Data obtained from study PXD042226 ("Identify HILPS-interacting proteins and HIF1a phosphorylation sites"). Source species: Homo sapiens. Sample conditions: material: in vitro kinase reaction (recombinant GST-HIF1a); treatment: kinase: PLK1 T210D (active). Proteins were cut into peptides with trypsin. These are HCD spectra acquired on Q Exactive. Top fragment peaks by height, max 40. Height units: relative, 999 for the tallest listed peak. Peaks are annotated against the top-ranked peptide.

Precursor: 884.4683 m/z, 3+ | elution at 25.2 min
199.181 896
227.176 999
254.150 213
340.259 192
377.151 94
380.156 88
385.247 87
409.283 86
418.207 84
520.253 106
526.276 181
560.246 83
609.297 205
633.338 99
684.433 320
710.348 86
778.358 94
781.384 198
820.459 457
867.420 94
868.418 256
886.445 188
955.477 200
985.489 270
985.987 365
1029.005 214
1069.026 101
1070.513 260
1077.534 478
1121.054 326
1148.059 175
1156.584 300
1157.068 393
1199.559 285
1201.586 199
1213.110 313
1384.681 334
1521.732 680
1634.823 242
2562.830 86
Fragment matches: 609.297 = y5 | 710.348 = y6 | 781.384 = y7 | 868.418 = y8 | 1070.513 = y10 | 1199.559 = y11 | 1384.681 = y12 | 1521.732 = y13 | 1634.823 = y14 | 886.445 = y15^2 | 985.489 = y17^2 | 1029.005 = y18^2 | 1077.534 = y19^2 | 1121.054 = y20^2 | 1156.584 = y21^2 | 1213.110 = y22^2 | 227.176 = b2 | 340.259 = b3 | 418.207 = y3-NH3 | 1069.026 = y19-NH3^2 | 1148.059 = y21-NH3^2 | 199.181 = a2 | 385.247 = internal LIAS | 520.253 = internal PSPTH | 633.338 = internal PSPTHI | 985.987 = y17^2 M+1
Best match: ILIASPSPTHIHK(cam)ETTSATSSPYR 75% or ILIASPSPTHIH(cam)KETTSATSSPYR 10%
Organism: Homo sapiens; Precursor neutral mass: 2650.383 Da